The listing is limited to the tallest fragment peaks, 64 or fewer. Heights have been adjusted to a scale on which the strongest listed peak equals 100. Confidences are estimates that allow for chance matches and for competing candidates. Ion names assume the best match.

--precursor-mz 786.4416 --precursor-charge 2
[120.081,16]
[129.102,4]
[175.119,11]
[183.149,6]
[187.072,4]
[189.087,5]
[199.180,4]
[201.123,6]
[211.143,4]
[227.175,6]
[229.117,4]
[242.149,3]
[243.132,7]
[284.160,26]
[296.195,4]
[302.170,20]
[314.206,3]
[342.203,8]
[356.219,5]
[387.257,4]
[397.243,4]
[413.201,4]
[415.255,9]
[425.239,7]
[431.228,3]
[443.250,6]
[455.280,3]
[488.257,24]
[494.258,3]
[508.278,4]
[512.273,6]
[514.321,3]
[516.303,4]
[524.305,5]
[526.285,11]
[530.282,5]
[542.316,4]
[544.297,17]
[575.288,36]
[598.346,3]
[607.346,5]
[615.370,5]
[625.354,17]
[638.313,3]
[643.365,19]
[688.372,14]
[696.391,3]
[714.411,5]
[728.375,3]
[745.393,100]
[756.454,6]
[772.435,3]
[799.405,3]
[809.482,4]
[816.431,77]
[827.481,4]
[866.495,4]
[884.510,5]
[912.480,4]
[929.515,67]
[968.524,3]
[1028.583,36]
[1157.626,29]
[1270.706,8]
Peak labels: y(1) at 175.119 | y(4) at 488.257 | y(5) at 575.288 | y(6) at 688.372 | y(7) at 745.393 | y(8) at 816.431 | y(9) at 929.515 | y(10) at 1028.583 | y(11) at 1157.626 | y(12) at 1270.706 | b(2) at 189.087 | b(3) at 302.170 | b(4) at 415.255 | b(5) at 544.297 | b(6) at 643.365 | b(7) at 756.454 | b(8) at 827.481 | b(9) at 884.510 | y(8)-NH3 at 799.405 | y(9)-NH3 at 912.480 | b(3)-H2O at 284.160 | b(4)-H2O at 397.243 | b(5)-H2O at 526.285 | b(6)-H2O at 625.354 | b(8)-H2O at 809.482 | b(9)-H2O at 866.495 | a(4) at 387.257 | a(5) at 516.303 | a(6) at 615.370 | int. LL-CO at 199.180 | int. SL at 201.123 | int. LL at 227.175 | int. EV at 229.117 | int. IAG at 242.149 | int. LE at 243.132 | int. SLL-H2O at 296.195 | int. SLL at 314.206 | int. LEV at 342.203 | int. LLE at 356.219 | int. SLLE at 443.250
Best candidate: TSLLEVIAGLSGQQR
Match probability: 0.99
PTMs: none
Molecular formula: C67H118N20O23
Error: +0.5 ppm
Matched intensity: 86%
Bond coverage: 11 of 14
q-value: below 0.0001
Order not shown by the fragments: T1-S2, G12-Q14

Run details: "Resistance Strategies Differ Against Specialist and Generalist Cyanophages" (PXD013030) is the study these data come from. Conditions of this sample: organism: Synechococcus; treatment: uninfected. The protease used was trypsin. Fragmentation was carried out by HCD, with Q Exactive as the instrument.